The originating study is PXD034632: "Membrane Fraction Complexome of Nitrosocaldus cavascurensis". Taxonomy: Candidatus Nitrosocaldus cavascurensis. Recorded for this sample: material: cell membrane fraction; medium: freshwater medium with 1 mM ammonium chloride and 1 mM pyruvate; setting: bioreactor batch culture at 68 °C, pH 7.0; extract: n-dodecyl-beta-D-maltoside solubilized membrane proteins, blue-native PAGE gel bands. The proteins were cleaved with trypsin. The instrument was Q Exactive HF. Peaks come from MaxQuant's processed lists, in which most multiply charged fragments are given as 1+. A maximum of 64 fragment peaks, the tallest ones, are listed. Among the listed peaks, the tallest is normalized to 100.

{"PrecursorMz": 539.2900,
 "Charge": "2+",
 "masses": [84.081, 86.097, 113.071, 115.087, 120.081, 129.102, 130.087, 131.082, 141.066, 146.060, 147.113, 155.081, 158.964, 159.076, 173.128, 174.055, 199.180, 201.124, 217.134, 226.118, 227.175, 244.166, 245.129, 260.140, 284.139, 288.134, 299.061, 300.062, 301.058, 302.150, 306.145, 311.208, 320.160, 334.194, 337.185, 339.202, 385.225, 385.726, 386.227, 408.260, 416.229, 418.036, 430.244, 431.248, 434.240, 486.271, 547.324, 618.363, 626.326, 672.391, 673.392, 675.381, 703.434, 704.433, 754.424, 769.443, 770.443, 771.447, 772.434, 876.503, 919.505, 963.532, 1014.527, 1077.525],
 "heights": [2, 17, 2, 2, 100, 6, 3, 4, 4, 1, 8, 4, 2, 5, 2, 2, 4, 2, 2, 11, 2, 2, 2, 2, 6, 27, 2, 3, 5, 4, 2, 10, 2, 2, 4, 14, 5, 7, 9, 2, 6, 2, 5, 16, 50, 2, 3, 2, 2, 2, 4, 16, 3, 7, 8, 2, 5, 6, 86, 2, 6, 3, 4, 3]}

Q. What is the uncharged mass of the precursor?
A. Neutral mass = 2 × (m/z − 1.00728) = 1076.565 Da.

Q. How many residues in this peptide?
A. A total of 10 residues.

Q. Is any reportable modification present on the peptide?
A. Yes. What should be reported: oxidation to kynurenine on W9.

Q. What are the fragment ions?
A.
  147.113 y1+ +K
  337.185 y2+ +W[+3.9949]
  434.240 y3+ +P
  547.324 y4+ +I
  618.363 y5+ +A
  675.381 y6+ +G
  772.434 y7+ +P
  919.505 y8+ +F
  159.076 b2+ +GT
  306.145 b3+ +F
  129.102 y1-H2O+
  130.087 y1-NH3+
  320.160 y2-NH3+
  416.229 y3-H2O+
  141.066 b2-H2O+
  288.134 b3-H2O+
  626.326 b7-H2O+
  131.082 a2+
  155.081 internal-PG
  217.134 internal-FP-CO
  226.118 internal-PGA
  245.129 internal-FP
  302.150 internal-FPG
  339.202 internal-PGAI
  84.081 imm. K-NH3
  86.097 imm. L/I
  120.081 imm. F

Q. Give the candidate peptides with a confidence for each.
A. GTFPGAIPW[+3.9949]K
Assignment confidence: 90%

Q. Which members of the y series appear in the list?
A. y1, y2, y3, y4, y5, y6, y7 and y8.